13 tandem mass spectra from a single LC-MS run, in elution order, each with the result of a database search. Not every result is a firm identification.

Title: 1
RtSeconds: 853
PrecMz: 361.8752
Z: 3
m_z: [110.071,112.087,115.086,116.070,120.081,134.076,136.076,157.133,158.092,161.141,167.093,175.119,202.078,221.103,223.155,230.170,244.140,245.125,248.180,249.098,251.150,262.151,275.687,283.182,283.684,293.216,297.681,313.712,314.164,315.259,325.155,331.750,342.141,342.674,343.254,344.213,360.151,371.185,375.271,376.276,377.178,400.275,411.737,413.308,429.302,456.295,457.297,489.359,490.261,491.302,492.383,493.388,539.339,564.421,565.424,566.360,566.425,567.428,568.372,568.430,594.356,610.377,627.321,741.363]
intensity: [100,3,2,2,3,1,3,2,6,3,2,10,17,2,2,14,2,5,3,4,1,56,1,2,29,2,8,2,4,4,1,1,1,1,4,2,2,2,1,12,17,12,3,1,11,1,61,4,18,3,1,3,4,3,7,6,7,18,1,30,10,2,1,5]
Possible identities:
  [+229.1629]-IGGHLDSR (0.99)
Ion assignments: {"110.071": "imm. H", "457.297": "b3", "262.151": "y2", "490.261": "y4", "377.178": "y3", "230.170": "tag ion", "400.275": "b2", "429.302": "a3", "175.119": "y1", "594.356": "b4", "297.681": "b4(2+)", "566.360": "a4", "158.092": "y1-17", "245.125": "y2-17", "741.363": "y7", "315.259": "a1", "314.164": "y5(2+)", "343.254": "b1", "112.087": "imm. R-17", "411.737": "b6(2+)", "371.185": "y7(2+)", "360.151": "y3-17", "223.155": "int HL-28", "244.140": "y2-18", "251.150": "int HL", "627.321": "y5", "342.674": "y6(2+)"}

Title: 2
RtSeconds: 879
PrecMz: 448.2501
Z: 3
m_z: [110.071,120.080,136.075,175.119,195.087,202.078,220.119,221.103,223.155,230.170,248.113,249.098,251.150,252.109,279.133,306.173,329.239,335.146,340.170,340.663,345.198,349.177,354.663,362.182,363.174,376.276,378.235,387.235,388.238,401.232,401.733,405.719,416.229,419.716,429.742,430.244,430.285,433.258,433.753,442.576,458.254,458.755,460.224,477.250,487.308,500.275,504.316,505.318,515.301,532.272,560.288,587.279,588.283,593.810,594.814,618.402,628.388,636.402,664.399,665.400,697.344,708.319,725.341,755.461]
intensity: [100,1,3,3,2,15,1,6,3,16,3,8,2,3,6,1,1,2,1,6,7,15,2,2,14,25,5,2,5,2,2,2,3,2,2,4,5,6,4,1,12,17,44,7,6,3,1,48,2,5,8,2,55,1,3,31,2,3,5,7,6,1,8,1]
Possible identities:
  [+229.1629]-DDQHLEK[+229.1629] (0.99)
Ion assignments: {"110.071": "imm. H", "588.283": "b3", "505.318": "y2", "460.224": "b2", "618.402": "y3", "376.276": "y1", "230.170": "tag ion", "363.174": "b4(2+)", "560.288": "a3", "725.341": "b4", "345.198": "b1", "487.308": "y2-18", "433.258": "y5-18(2+)", "697.344": "a4", "378.235": "y4(2+)", "433.753": "y5-17(2+)", "223.155": "int HL-28", "251.150": "int HL", "354.663": "b4-17(2+)", "419.716": "b5(2+)", "442.576": "precursor-17(3+)", "708.319": "b4-17", "755.461": "y4"}

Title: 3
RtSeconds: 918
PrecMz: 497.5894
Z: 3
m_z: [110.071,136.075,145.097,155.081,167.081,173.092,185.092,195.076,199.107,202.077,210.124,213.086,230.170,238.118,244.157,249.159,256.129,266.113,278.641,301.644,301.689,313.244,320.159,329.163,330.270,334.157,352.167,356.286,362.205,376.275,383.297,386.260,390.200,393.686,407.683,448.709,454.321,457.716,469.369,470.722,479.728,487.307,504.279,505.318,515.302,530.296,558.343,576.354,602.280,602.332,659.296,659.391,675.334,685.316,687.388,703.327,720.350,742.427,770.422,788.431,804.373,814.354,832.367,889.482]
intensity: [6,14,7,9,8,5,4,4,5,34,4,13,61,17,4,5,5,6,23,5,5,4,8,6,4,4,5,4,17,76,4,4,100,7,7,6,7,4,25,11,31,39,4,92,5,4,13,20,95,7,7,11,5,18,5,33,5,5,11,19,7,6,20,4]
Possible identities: no confident match

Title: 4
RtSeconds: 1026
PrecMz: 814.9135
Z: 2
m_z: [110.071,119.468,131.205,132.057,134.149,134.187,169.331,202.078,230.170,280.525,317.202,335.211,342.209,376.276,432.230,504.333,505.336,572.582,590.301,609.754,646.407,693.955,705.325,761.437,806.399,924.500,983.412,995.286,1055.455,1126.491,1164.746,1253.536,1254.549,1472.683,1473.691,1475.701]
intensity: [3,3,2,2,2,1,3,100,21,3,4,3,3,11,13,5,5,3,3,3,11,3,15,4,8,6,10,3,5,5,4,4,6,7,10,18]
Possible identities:
  [+229.1629]-SDASDYDAAQK[+229.1629] (0.99)
Ion assignments: {"230.170": "tag ion", "705.325": "b5", "432.230": "b2", "646.407": "y4", "376.276": "y1", "983.412": "b7", "806.399": "precursor-17(2+)", "924.500": "y6", "1254.549": "b10 13C", "504.333": "y2", "761.437": "y5", "1253.536": "b10", "317.202": "b1", "590.301": "b4"}

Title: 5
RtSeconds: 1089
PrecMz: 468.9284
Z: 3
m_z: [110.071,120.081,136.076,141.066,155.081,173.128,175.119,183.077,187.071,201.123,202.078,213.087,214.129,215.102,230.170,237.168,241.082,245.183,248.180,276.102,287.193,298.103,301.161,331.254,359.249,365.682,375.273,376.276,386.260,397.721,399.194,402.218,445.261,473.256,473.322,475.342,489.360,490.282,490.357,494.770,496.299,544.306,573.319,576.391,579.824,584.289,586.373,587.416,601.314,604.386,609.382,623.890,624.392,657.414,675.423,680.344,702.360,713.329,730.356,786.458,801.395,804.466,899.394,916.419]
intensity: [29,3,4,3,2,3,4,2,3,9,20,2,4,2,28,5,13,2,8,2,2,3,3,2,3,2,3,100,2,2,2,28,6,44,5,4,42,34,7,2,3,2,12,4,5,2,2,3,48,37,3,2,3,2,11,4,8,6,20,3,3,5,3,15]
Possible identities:
  [+229.1629]-GN[+0.9840]AQEADIK[+229.1629] (0.99)
Ion assignments: {"376.276": "y1", "601.314": "b4", "473.256": "b3", "489.360": "y2", "604.386": "y3", "402.218": "b2", "230.170": "tag ion", "730.356": "b5", "916.419": "b7", "573.319": "a4", "675.423": "y4", "702.360": "a5", "445.261": "a3", "713.329": "b5-17", "804.466": "y5", "899.394": "b7-17", "187.071": "int N[+0.9840]A", "801.395": "b6", "359.249": "y1-17", "786.458": "y5-18", "245.183": "y2(2+)", "586.373": "y3-18", "287.193": "b1", "657.414": "y4-18", "584.289": "b4-17"}

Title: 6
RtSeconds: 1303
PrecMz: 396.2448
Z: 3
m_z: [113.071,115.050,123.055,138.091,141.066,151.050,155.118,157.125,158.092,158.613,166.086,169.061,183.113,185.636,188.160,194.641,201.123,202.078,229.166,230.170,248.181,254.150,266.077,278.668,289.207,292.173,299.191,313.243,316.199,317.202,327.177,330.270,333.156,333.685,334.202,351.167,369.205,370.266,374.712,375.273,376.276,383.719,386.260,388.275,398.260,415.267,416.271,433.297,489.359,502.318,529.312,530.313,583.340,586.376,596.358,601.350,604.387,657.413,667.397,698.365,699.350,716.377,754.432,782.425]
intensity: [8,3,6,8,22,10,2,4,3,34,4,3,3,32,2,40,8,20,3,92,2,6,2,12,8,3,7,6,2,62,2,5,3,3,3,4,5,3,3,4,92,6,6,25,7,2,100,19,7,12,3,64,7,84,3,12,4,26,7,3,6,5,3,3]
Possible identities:
  [+229.1629]-SVNAD[-18.0106]LK[+229.1629] (0.85)
Ion assignments: {"416.271": "b2", "376.276": "y1", "230.170": "tag ion", "586.376": "y3", "530.313": "b3", "317.202": "b1", "657.413": "y4", "388.275": "a2", "141.066": "int AD[-18.0106]-28", "601.350": "b4", "502.318": "a3", "289.207": "a1", "489.359": "y2", "583.340": "b4-18", "398.260": "b2-18", "698.365": "b5", "169.061": "int AD[-18.0106]", "754.432": "y5-17"}

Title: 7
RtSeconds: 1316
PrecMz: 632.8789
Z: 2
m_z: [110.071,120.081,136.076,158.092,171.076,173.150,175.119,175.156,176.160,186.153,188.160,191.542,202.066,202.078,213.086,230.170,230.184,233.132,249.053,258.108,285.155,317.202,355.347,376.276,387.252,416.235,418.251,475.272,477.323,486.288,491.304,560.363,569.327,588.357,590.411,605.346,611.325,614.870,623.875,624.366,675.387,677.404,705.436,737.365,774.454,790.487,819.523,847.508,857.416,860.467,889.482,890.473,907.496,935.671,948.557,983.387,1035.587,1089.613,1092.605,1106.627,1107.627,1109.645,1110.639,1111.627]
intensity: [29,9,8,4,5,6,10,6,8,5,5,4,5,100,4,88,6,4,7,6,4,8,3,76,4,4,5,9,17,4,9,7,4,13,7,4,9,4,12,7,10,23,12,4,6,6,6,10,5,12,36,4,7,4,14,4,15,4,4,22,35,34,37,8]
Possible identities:
  [+229.1629]-STGISVDK[+229.1629] (0.99)
Ion assignments: {"230.170": "tag ion", "376.276": "y1", "889.482": "b7", "677.404": "y4", "948.557": "y7", "588.357": "b4", "623.875": "precursor-18(2+)", "847.508": "y6", "675.387": "b5", "491.304": "y2", "475.272": "b3", "317.202": "b1", "560.363": "a4", "624.366": "precursor-17(2+)", "790.487": "y5", "774.454": "b6", "418.251": "b2"}

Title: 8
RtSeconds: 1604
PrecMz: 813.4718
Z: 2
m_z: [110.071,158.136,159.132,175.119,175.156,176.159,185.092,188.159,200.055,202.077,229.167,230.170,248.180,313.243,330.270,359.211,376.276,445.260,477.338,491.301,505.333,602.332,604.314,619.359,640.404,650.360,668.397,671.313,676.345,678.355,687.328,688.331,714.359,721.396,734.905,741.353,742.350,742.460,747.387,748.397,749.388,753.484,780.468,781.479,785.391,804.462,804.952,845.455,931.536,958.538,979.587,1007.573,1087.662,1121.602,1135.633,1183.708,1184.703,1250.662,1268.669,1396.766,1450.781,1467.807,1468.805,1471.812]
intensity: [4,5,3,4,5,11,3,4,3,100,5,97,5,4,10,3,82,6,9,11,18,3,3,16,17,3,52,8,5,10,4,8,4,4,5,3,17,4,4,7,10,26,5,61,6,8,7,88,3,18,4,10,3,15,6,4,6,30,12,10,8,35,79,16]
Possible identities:
  K[+229.1629]FYLPEQDK[+229.1629] (0.90)
  [+229.1629]-KFYLPEQDK[+229.1629] (0.10)
Localization is not certain.
Ion assignments for the leading candidate: {"230.170": "tag ion", "845.455": "y5", "376.276": "y1", "781.479": "b4", "668.397": "b3", "1250.662": "b8", "753.484": "a4", "505.333": "b2", "958.538": "y6", "640.404": "a3", "619.359": "y3", "1121.602": "y7", "1268.669": "y8", "491.301": "y2", "330.270": "a1", "1007.573": "b6", "477.338": "a2", "804.462": "precursor-18(2+)", "748.397": "y4", "804.952": "precursor-17(2+)", "1135.633": "b7", "602.332": "y3-17"}

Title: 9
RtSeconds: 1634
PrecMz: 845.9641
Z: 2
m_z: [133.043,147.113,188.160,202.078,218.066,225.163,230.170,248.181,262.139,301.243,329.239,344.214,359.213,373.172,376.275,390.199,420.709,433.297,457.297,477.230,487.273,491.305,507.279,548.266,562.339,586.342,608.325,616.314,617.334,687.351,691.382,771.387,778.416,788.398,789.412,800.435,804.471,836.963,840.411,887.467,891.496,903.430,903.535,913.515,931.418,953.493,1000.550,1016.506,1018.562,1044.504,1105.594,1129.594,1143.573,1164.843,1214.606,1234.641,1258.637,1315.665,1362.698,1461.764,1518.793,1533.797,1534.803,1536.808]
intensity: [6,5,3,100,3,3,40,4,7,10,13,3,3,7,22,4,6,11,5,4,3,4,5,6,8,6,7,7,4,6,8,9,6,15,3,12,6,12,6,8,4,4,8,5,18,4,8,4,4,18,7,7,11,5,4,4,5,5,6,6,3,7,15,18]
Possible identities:
  [+229.1629]-VQQ[+0.9840]SDVLEEGK[+229.1629] (0.99)
Ion assignments: {"230.170": "tag ion", "376.275": "y1", "788.398": "b5", "329.239": "b1", "836.963": "precursor-18(2+)", "433.297": "y2", "301.243": "a1", "1000.550": "b7", "903.535": "y6", "562.339": "y3", "691.382": "y4", "887.467": "b6", "1129.594": "b8", "1105.594": "y8", "1362.698": "y10", "804.471": "y5", "586.342": "b3", "1315.665": "b10", "1258.637": "b9", "457.297": "b2", "1234.641": "y9", "1018.562": "y7"}

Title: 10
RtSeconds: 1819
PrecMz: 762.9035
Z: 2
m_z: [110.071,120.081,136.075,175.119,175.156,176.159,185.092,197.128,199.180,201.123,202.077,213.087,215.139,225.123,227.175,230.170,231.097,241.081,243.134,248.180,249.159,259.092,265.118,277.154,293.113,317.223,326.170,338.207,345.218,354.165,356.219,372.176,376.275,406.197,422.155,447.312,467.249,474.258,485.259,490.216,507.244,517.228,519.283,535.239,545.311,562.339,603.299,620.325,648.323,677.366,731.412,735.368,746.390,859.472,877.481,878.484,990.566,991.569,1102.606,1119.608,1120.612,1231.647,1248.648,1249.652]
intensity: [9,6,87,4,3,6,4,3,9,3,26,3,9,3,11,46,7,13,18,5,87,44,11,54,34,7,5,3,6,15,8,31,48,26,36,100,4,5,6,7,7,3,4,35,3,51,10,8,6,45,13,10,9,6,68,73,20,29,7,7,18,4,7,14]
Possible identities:
  LYEELLSDDAK[+229.1629] (0.99)
Ion assignments: {"447.312": "y2", "249.159": "a2", "136.075": "imm. Y", "878.484": "y6 13C", "877.481": "y6", "277.154": "b2", "562.339": "y3", "376.275": "y1", "230.170": "tag ion", "677.366": "y4", "259.092": "int EE", "422.155": "int YEE", "535.239": "b4", "293.113": "int YE", "372.176": "int EEL", "406.197": "b3", "990.566": "y7", "243.134": "int EL", "354.165": "int EEL-18", "241.081": "int EE-18", "265.118": "int YE-28", "227.175": "int LL", "215.139": "int EL-28", "199.180": "int LL-28", "746.390": "y5-18", "356.219": "int ELL", "620.325": "a5", "231.097": "int EE-28", "1119.608": "y8", "507.244": "a4", "1248.648": "y9", "485.259": "int EELL", "859.472": "y6-18", "648.323": "b5", "201.123": "int LS", "225.123": "int EL-18", "517.228": "b4-18", "338.207": "int ELL-18", "545.311": "y3-17"}

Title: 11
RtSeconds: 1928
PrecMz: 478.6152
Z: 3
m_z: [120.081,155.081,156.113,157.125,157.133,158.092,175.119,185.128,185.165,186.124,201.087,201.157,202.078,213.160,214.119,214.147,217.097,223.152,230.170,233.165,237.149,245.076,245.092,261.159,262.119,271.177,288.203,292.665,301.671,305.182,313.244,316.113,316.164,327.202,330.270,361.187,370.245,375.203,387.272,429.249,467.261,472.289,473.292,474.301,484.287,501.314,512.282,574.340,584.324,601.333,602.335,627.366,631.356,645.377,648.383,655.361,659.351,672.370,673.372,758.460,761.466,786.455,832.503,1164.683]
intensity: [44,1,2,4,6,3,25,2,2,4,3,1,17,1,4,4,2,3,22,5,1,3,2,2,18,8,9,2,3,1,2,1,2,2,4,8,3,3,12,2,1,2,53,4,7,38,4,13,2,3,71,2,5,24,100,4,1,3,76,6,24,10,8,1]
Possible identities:
  K[+229.1629]DEAIFNVLR (0.98)
Ion assignments: {"648.383": "y5", "673.372": "b4", "602.335": "b3", "473.292": "b2", "120.081": "imm. F", "501.314": "y4", "175.119": "y1", "645.377": "a4", "761.466": "y6", "230.170": "tag ion", "262.119": "int FN", "574.340": "a3", "387.272": "y3", "786.455": "b5", "288.203": "y2", "361.187": "int FNV", "271.177": "y2-17", "832.503": "y7", "484.287": "y4-17", "758.460": "a5", "157.133": "int AI-28", "233.165": "int IF-28", "631.356": "y5-17", "214.119": "int NV", "330.270": "a1", "655.361": "b4-18", "186.124": "int NV-28", "158.092": "y1-17", "201.087": "int EA", "375.203": "int IFN", "245.076": "int DE", "301.671": "b3(2+)", "370.245": "y3-17", "185.128": "int AI", "584.324": "b3-18", "261.159": "int IF", "292.665": "b3-18(2+)", "327.202": "int NVL", "185.165": "int VL-28", "213.160": "int VL", "316.113": "int DEA", "237.149": "b2(2+)", "467.261": "b6(2+)"}

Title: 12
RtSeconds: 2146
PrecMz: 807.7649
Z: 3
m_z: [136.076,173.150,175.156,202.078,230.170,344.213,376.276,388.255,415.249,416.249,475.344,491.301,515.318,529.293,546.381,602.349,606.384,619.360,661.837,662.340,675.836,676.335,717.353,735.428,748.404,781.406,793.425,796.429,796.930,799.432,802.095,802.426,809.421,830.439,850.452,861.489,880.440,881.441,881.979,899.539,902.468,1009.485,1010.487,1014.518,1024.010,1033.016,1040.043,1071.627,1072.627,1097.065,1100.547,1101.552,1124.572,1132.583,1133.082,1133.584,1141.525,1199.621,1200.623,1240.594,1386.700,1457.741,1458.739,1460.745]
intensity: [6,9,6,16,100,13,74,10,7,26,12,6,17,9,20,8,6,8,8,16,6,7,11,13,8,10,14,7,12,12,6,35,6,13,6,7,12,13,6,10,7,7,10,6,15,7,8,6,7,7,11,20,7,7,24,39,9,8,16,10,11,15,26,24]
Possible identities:
  [+229.1629]-NANMGFPVSNTPVLEQDK[+229.1629] via the M+2 peak (0.98)
Ion assignments: {"230.170": "tag ion", "376.276": "y1", "344.213": "b1", "717.353": "b5", "529.293": "b3", "619.360": "y3", "748.404": "y4", "415.249": "b2", "861.489": "y5", "491.301": "y2"}

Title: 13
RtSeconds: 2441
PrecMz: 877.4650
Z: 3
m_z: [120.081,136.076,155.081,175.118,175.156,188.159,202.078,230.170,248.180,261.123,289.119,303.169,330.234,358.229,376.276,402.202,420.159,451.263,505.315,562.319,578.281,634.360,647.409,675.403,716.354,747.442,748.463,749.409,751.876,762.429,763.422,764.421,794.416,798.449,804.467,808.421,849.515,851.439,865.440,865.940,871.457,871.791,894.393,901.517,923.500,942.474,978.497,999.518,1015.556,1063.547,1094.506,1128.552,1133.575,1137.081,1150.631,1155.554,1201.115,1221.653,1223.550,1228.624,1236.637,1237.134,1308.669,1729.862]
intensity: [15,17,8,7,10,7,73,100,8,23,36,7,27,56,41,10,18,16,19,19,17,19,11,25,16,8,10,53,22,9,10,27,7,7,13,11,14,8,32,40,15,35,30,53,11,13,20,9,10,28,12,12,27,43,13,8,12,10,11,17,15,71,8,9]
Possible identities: unassigned

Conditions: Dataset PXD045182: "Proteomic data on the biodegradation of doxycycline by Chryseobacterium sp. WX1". Material from Chryseobacterium sp. P567 was analysed. The sample: strain: WX1; material: cells; time: 24 h; medium: doxycycline degradation medium. Enzyme: trypsin. Data were collected with HCD fragmentation on Orbitrap Exploris 480.